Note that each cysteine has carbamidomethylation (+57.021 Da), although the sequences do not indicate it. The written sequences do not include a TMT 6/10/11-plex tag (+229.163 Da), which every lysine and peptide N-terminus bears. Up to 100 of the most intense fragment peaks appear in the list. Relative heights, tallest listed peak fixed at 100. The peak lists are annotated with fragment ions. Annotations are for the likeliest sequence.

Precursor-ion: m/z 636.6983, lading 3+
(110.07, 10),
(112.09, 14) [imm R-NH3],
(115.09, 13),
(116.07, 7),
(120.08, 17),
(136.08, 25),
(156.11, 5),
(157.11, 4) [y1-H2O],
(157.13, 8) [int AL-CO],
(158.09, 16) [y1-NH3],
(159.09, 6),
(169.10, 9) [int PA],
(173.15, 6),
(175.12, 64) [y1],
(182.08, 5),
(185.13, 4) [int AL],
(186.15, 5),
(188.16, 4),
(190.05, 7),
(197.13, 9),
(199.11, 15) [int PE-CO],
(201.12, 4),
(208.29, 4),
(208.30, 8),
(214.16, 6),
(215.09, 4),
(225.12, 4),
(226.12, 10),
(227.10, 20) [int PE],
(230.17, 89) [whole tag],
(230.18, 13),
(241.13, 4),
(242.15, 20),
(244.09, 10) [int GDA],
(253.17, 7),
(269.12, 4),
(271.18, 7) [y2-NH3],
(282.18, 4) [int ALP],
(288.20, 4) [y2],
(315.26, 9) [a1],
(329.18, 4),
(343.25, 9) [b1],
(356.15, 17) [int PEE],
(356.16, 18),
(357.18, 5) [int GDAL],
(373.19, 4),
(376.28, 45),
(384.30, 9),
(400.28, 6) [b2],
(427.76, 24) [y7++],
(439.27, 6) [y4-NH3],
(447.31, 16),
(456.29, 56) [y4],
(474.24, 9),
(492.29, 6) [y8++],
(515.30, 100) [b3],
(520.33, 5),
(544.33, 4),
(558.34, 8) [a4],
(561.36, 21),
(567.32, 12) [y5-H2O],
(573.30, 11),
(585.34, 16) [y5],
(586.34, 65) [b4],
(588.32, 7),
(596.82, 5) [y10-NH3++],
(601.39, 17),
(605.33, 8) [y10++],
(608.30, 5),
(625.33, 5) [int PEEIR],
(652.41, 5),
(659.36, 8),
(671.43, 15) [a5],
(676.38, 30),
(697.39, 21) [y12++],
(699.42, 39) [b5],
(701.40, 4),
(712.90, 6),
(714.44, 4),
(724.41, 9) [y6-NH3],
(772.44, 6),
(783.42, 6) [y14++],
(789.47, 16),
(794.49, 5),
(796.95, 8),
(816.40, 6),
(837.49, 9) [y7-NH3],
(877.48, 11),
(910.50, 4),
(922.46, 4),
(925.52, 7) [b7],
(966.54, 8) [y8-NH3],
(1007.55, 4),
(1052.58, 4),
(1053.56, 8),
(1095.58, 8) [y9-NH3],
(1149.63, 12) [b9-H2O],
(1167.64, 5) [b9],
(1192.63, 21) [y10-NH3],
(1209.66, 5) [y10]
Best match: LGDALPEEIREPALR (prob. 0.99)
Mods: only the fixed ones
Elemental formula: C81[13C]4H143N22[15N]O26
Error: +2.7 ppm
Share of listed intensity explained: 61%
Cleavages seen: 12 of 14
From protein: Kinetochore-associated protein NSL1 homolog (NSL1, Q96IY1)
Order taken from the database: P6-E7, P12-A13

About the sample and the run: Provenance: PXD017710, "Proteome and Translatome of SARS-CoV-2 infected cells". Organism: Homo sapiens. Experimental condition: run type: fraction series; material: cells; fraction: 3. Digestion protease: trypsin. How were the spectra acquired? On Q Exactive HF, using HCD.